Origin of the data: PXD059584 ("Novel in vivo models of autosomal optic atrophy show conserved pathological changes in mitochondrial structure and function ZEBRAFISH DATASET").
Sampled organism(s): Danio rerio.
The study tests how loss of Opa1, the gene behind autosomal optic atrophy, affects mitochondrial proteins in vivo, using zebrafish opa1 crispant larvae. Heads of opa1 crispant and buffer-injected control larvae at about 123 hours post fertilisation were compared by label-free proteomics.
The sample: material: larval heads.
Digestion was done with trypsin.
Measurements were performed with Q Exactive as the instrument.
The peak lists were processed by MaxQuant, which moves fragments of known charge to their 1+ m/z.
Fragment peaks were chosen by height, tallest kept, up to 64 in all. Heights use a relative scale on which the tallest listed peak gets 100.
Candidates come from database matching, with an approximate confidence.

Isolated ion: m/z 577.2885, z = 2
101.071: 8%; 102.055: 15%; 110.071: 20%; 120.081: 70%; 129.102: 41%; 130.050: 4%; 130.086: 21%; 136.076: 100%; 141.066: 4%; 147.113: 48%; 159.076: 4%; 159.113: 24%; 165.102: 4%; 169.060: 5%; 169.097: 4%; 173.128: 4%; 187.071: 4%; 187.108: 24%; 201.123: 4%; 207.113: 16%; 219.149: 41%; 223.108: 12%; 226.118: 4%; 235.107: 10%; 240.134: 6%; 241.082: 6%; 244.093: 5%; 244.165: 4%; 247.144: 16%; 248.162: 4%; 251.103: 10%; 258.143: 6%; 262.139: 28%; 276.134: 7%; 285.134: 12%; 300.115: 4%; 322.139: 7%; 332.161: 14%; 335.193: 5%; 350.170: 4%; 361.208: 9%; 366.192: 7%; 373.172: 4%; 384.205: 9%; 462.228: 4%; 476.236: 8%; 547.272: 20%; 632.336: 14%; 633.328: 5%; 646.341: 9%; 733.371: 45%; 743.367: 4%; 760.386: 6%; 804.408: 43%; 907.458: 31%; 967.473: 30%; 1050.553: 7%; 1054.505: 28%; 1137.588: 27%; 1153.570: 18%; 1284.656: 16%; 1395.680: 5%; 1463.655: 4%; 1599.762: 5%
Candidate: VSYASVADVDK, secure, 99%
Modified residues: none
Theoretical neutral mass: 1152.5663 Da
Explained intensity: 61%
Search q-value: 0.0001
Source protein: 10-formyltetrahydrofolate dehydrogenase (aldh1l2, A0A8M1RK21)
Protein's organism: Danio rerio
Precursor neutral mass: 1152.562 Da
Peak annotations:
y1: 147.113
y2: 262.139
y3: 361.208
y4: 476.236
y5: 547.272
y6: 646.341
y7: 733.371
y8: 804.408
y9: 967.473
y10: 1054.505
b2: 187.108
b3: 350.170
y1-H2O: 129.102
y1-NH3: 130.086
b2-H2O: 169.097
b3-H2O: 332.161
a2: 159.113
parent: 1153.570
internal-AS-H2O: 141.066
internal-AS: 159.076
internal-AD: 187.071
internal-YA-CO: 207.113
internal-SY-CO: 223.108
internal-YA: 235.107
internal-ASV-H2O: 240.134
internal-SY: 251.103
internal-ASV: 258.143
internal-SYA: 322.139
internal-SVAD: 373.172
immonium Y: 136.076